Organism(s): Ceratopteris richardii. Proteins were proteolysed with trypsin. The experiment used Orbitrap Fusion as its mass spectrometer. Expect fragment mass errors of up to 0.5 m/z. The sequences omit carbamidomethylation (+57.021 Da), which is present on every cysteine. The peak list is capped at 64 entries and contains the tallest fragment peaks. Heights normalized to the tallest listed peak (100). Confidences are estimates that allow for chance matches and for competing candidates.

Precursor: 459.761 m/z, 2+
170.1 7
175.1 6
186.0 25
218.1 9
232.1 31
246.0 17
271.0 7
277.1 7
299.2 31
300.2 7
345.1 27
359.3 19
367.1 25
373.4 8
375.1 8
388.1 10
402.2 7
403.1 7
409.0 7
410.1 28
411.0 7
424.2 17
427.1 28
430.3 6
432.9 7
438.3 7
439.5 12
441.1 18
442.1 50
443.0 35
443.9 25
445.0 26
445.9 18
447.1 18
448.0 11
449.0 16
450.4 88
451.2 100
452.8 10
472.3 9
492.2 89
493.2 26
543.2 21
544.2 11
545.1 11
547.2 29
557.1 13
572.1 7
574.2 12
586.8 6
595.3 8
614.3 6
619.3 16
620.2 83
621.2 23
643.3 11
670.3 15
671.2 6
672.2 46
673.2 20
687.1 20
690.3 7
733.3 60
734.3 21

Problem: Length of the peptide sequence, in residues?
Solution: Length: 8 residues.

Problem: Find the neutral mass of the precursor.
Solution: The m/z less the proton mass (1.00728), all multiplied by 2, is 917.507 Da.

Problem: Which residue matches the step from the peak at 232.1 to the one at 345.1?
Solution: Difference 113.0, in line with leucine or isoleucine (L/I) (residue mass 113.1).

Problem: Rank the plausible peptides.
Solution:
1. ANLQFLGR (0.99)

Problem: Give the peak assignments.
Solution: {"y1": 175.1, "b2": 186.0, "y2": 232.1, "b3": 299.2, "y3": 345.1, "y6^2+": 367.1, "y7^2+": 424.2, "b4": 427.1, "precursor-H2O^2+": 450.4, "y4": 492.2, "y4 isotope": 493.2, "b5": 574.2, "y5": 620.2, "y5 isotope": 621.2, "b6-NH3": 670.3, "b6-NH3 isotope": 671.2, "y6": 733.3, "y6 isotope": 734.3}